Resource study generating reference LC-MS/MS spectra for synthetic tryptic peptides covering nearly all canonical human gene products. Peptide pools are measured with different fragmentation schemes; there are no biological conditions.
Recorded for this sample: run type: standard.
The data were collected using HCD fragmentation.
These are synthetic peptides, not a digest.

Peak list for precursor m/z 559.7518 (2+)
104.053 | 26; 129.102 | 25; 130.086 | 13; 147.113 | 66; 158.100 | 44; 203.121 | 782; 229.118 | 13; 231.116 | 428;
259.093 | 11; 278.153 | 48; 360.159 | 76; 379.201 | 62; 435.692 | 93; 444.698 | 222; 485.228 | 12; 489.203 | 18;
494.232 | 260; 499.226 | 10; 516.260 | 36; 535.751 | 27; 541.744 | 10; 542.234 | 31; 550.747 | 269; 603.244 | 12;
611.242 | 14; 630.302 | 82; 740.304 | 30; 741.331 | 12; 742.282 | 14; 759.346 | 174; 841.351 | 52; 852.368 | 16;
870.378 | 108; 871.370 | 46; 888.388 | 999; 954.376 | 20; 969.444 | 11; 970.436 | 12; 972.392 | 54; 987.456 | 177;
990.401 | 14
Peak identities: 147.113 -> y(1) +K; 278.153 -> y(2) +M; 379.201 -> y(3) +T; 516.260 -> y(4) +H; 630.302 -> y(5) +N; 759.346 -> y(6) +E; 888.388 -> y(7) +E; 444.698 -> y(7)++; 987.456 -> y(8) +V; 494.232 -> y(8)++; 231.116 -> b(2) +MV; 360.159 -> b(3) +E; 489.203 -> b(4) +E; 603.244 -> b(5) +N; 740.304 -> b(6) +H; 841.351 -> b(7) +T; 972.392 -> b(8) +M; 129.102 -> y(1)-H2O; 130.086 -> y(1)-NH3; 741.331 -> y(6)-H2O; 870.378 -> y(7)-H2O; 435.692 -> y(7)-H2O++; 969.444 -> y(8)-H2O; 970.436 -> y(8)-NH3; 485.228 -> y(8)-H2O++; 954.376 -> b(8)-H2O; 203.121 -> a(2); 550.747 -> p-H2O++; 229.118 -> int. VE; 259.093 -> int. EE; 104.053 -> immonium M
Candidate sequences:
  MVEENHTMK, probability 0.99
Chemical formula: C45H75N13O16S2; Precursor error: -0.5 ppm; Explained intensity: 95%; Backbone bonds with an ion: 8 of 8; Neutral mass: 1117.489 Da